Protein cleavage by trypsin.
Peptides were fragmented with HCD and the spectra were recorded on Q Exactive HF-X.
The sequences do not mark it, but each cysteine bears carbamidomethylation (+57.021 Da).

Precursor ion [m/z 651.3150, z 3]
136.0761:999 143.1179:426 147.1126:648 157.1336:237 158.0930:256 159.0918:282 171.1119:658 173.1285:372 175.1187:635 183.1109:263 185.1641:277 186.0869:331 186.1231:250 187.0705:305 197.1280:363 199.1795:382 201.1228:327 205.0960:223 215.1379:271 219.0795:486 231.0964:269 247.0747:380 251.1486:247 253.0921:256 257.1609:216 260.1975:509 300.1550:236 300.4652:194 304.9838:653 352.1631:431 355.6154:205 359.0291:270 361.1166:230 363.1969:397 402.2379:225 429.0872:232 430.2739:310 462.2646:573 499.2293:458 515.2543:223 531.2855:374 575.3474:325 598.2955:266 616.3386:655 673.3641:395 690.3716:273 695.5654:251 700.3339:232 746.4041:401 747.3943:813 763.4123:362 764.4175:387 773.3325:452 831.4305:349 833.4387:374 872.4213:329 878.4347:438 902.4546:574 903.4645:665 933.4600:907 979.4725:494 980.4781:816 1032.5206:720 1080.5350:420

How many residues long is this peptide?
Residues: 18.

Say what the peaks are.
y1 +R (175.1187), y3 +TS (363.1969), y4 +V (462.2646), y5 +L (575.3474), y6 +D (690.3716), y7 +G (747.3943), y9 +GE (933.4600), y10 +F (1080.5350), b2 +TE (231.0964), b7 (773.3325), y1-NH3 (158.0930), int EAV (300.1550)

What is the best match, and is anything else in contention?
TENVEEAVFGEGDLVTSR
How sure: 0.99

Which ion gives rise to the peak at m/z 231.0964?
That peak, m/z 231.0964, is b2: the first 2 residues (TE), charge 1+.